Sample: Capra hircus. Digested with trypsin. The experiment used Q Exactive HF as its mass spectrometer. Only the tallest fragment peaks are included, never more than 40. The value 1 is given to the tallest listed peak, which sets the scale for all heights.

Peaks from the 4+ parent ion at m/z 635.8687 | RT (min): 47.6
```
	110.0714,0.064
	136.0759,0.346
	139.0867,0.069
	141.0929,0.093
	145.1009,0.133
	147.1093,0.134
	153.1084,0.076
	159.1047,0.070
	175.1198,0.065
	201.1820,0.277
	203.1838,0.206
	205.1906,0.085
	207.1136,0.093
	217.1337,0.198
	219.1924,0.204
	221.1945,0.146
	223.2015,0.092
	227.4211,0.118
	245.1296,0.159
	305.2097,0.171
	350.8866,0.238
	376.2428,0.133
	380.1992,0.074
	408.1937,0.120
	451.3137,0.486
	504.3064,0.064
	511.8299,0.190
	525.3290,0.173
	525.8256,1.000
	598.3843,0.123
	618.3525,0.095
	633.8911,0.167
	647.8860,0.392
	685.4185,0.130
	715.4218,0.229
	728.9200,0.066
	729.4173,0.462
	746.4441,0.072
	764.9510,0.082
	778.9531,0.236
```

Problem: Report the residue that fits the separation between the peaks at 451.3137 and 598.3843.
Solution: Measured gap 147.0706 versus residue mass 147.0684: a match to phenylalanine (F).

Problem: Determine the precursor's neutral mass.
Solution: The m/z less the proton mass (1.00728), all multiplied by 4, is 2539.446 Da.

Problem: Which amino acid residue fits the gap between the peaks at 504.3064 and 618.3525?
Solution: Observed 114.0461, residue mass 114.0429, matched to asparagine (N).

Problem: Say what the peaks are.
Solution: {"451.31": "y(1)", "598.38": "y(2)", "685.42": "y(3)", "376.24": "b(1)", "504.31": "b(2)", "618.35": "b(3)", "525.83": "b(4)(2+)", "647.89": "b(6)(2+)", "729.42": "b(7)(2+)", "778.95": "b(8)(2+)", "217.13": "int PF-28", "245.13": "int PF", "136.08": "immonium Y", "305.21": "cleaved tag"}

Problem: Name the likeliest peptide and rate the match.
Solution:
#1 [+304.2054]-AQNK[+304.2054]PFYVVAESFK[+304.2054]	high

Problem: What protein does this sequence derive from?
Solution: Translation initiation factor eIF2B subunit alpha (EIF2B1, A0A452EQN6), residues 221 to 234.

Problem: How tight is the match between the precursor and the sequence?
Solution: Theoretical m/z = 635.8714, thus error = -4.3 ppm.

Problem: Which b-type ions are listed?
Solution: b1, b2, b3, b4, b6, b7 and b8.